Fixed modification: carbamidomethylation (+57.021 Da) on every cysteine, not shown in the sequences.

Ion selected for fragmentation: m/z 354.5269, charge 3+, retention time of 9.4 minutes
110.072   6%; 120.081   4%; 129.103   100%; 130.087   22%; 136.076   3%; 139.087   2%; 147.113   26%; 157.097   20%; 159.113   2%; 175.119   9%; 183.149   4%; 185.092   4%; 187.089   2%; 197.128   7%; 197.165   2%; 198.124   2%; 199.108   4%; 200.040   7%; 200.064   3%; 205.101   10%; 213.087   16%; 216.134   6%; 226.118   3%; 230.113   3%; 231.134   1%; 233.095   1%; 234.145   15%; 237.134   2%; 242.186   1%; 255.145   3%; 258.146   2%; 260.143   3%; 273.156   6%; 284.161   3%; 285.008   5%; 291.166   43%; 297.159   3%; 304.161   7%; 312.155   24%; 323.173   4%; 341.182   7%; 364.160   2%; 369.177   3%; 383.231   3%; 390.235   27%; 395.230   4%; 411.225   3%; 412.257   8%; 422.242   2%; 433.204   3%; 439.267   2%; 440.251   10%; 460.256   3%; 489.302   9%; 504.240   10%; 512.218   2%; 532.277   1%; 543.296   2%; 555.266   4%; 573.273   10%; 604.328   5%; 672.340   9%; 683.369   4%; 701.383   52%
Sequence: TMKPDVVGSK
Reliability: secure, 99%
Theoretical neutral mass: 1060.5587 Da
Intensity explained: 75%
Bonds covered: 8 of 9
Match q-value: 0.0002
Precursor neutral mass: 1060.559 Da
Order taken from the database: T1-M2
Explained peaks:
y1-H2O	129.103
y7	701.383
y3	291.166
y4	390.235
y1	147.113
int. PDV	312.155
y1-NH3	130.087
int. VG	157.097
int. PD	213.087
y2	234.145
int. KPDV	440.251
a2	205.101
b5	573.273
y5	489.302
b6	672.340
int. KPD	341.182
y3-H2O	273.156
y2-H2O	216.134
y6	604.328
y7-H2O	683.369
int. PD-CO	185.092
int. MK	260.143
int. PDVV	411.225
b2	233.095

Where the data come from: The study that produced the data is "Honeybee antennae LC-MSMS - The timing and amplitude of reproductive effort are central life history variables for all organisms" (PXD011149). The sample comes from Apis mellifera. Digestion protease: trypsin. Acquisition instrument: Q Exactive.